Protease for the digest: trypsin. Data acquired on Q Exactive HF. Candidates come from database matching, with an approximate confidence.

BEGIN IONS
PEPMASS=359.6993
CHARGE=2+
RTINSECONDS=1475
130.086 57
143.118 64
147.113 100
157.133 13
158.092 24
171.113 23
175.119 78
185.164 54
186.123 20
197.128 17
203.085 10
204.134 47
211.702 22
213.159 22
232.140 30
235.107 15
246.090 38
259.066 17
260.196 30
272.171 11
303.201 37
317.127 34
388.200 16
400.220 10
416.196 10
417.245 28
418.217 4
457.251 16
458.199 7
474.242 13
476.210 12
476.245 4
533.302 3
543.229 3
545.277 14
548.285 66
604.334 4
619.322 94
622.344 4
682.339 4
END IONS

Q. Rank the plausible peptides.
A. VAMNVGK (99%)

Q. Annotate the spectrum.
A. {"147.113": "y1", "204.134": "y2", "303.201": "y3", "417.245": "y4", "548.285": "y5", "619.322": "y6", "171.113": "b2", "416.196": "b4", "130.086": "y1-NH3", "186.123": "y2-H2O", "400.220": "y4-NH3", "143.118": "a2", "388.200": "a4", "203.085": "internal-AM", "246.090": "internal-MN", "317.127": "internal-AMN"}

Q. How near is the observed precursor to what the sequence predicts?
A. With a calculated m/z of 359.6994, the error comes to -0.4 ppm.

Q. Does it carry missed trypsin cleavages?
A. No site was missed.

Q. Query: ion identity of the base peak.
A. At m/z 147.113: y1, corresponding to the last residue (K), charge 1+.